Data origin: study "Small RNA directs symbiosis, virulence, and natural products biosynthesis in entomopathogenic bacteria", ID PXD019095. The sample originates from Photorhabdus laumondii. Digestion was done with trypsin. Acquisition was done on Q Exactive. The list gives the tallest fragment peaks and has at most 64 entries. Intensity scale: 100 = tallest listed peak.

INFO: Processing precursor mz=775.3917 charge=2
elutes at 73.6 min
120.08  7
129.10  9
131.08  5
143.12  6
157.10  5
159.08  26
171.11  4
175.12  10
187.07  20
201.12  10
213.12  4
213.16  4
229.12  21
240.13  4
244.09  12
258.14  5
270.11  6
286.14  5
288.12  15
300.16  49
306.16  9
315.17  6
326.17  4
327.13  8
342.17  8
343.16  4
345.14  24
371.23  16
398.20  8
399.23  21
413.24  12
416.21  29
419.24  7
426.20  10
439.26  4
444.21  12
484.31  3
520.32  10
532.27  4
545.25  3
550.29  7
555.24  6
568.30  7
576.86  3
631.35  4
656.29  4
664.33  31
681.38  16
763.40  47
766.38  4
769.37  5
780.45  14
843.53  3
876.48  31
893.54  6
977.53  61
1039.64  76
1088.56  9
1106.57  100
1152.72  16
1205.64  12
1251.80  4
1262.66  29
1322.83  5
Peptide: TGEGVETLVNMIMR (0.99)
Elemental formula: C64H112N18O22S2
Cleavages seen: 12 of 13
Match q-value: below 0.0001
Observed mass: 1548.769 Da
Order not fixed by the main ion series: T1-G2
Identified fragments:
129.10	GV-CO internal
131.08	a2
157.10	GV internal
159.08	b2
175.12	y1
187.07	GE internal
213.16	LV internal
244.09	GEG internal
270.11	b3-H2O
286.14	EGV internal
288.12	b3
306.16	y2
327.13	b4-H2O
343.16	GEGV internal
345.14	b4
416.21	a5
419.24	y3
426.20	b5-H2O
444.21	b5
532.27	y4-H2O
550.29	y4
555.24	b6-H2O
656.29	b7-H2O
664.33	y5
763.40	y6
766.38	p-H2O 2+
769.37	b8-H2O
876.48	y7
977.53	y8
1088.56	y9-H2O
1106.57	y9
1205.64	y10
1262.66	y11
Looks chimeric with: VEAVIPVELELVIK/2 at m/z 775.97, with b2 229.12, b3 300.16, b4 399.23, y7 843.53, y9 1039.64, y10 1152.72, y11 1251.80, y12 1322.83